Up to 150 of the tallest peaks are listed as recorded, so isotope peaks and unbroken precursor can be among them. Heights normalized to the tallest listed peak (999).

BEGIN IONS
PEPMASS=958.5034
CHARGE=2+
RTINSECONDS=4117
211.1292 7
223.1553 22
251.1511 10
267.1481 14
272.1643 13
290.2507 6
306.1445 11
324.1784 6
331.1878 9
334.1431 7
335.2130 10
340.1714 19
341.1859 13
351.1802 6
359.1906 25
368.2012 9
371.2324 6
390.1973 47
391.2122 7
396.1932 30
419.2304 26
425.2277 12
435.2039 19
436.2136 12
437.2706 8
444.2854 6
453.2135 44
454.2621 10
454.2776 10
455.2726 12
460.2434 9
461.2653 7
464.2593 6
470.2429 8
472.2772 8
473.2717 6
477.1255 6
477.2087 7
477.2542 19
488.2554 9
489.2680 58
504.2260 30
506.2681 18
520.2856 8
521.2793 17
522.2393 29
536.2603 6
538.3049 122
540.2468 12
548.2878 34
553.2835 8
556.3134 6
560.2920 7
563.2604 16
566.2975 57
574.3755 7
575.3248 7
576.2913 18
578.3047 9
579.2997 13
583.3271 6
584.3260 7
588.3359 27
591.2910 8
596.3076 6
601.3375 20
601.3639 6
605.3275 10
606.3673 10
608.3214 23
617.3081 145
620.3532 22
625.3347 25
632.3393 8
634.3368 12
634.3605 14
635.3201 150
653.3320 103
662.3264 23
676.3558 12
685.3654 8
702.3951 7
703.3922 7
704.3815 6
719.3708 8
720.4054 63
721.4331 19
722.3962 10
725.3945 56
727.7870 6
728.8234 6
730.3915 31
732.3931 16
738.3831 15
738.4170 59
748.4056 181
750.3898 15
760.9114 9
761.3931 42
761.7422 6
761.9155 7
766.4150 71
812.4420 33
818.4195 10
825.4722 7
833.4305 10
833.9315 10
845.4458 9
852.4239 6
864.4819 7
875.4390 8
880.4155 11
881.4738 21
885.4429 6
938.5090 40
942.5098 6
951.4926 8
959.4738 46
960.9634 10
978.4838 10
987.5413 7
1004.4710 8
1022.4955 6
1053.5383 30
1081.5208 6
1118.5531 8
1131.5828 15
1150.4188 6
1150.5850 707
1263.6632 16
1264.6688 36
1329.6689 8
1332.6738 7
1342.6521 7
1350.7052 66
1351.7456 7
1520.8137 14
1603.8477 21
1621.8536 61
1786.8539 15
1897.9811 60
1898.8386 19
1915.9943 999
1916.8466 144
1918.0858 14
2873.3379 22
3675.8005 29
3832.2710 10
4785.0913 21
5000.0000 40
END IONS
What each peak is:
y4	390.1973
y5 +V	489.2680
y6 +V	588.3359
y7 +H	725.3945
y9 +GV	881.4738
y10 +G	938.5090
y11 +D	1053.5383
y12 +P	1150.5850
y13 +I	1263.6632
y13 2+	632.3393
y14 +S	1350.7052
y15 2+ +L	732.3931
y16 +G	1520.8137
y16 2+	760.9114
y17 +T	1621.8536
b3 +FFT	396.1932
b4 +G	453.2135
b5 +L	566.2975
b6 +S	653.3320
b7 +I	766.4150
b9 +PD	978.4838
b18 2+	885.4429
y14-H2O	1332.6738
y17-H2O	1603.8477
b4-H2O	435.2039
b5-H2O	548.2878
b6-H2O	635.3201
b7-H2O	748.4056
b8-H2O	845.4458
a2	267.1481
a3	368.2012
a5	538.3049
a6	625.3347
a7	738.4170
precursor	1915.9943
internal FTG	306.1445
internal GGVH	351.1802
internal TGLS	359.1906
internal GLSI	371.2324
internal FTGL	419.2304
internal PDGGVH	563.2604
Interpretation: FFTGLSIPDGGVHVVGGEK (confident, 99%)
Elemental formula: C88H134N22O26 | Theoretical neutral mass: 1914.9840 Da | Matched intensity: 65% | Bonds covered: 14 of 18 | Precursor neutral mass: 1914.992 Da

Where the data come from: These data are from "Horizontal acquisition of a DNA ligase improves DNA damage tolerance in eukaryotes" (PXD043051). Sample species: Adineta vaga. Recorded for this sample: material: whole animal soluble protein extract. Protease used: trypsin. Recorded on timsTOF Pro.